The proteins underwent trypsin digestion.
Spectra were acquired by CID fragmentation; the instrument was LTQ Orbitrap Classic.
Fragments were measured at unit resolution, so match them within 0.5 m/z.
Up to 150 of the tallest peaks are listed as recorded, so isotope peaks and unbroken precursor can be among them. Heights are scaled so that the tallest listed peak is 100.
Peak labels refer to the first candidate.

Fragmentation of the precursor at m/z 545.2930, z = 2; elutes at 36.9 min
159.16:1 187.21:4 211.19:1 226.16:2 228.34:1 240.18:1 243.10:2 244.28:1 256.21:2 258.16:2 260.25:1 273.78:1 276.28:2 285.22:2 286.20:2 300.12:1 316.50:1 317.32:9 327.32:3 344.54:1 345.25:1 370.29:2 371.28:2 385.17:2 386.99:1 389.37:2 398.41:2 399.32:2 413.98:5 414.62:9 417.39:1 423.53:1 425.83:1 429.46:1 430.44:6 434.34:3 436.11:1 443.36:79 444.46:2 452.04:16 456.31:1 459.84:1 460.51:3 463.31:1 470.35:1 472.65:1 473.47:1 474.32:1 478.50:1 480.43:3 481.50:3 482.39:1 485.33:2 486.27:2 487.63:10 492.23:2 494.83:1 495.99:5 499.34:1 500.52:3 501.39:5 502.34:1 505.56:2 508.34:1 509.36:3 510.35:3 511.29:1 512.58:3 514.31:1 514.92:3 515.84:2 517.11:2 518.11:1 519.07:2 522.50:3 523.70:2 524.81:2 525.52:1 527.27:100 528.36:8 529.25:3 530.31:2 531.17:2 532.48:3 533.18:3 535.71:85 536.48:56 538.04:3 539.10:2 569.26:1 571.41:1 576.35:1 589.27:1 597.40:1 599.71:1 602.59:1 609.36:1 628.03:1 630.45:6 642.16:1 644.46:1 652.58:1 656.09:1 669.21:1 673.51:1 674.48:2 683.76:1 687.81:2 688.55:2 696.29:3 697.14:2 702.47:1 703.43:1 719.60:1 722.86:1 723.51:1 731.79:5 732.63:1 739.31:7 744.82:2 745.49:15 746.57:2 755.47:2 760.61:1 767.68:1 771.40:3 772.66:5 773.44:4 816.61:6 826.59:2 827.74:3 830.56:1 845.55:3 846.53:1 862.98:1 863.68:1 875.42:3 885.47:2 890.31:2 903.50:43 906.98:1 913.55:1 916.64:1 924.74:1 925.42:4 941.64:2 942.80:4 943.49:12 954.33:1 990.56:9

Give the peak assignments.
317.32 y3 +GIK; 430.44 y4 +L; 501.39 y5 +A; 630.45 y6 +E; 745.49 y7 +D; 816.61 y8 +A; 903.50 y9 +S; 990.56 y10 +S; 187.21 b2 +VS; 773.44 b8; 943.49 b10 +GI; 443.36 y9-18^2+; 256.21 b3-18; 327.32 b4-18; 755.47 b8-18; 502.34 y5 13C; 746.57 y7 13C

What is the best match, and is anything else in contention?
1) VSSADEALGIK	0.99

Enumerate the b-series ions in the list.
b2, b8 and b10.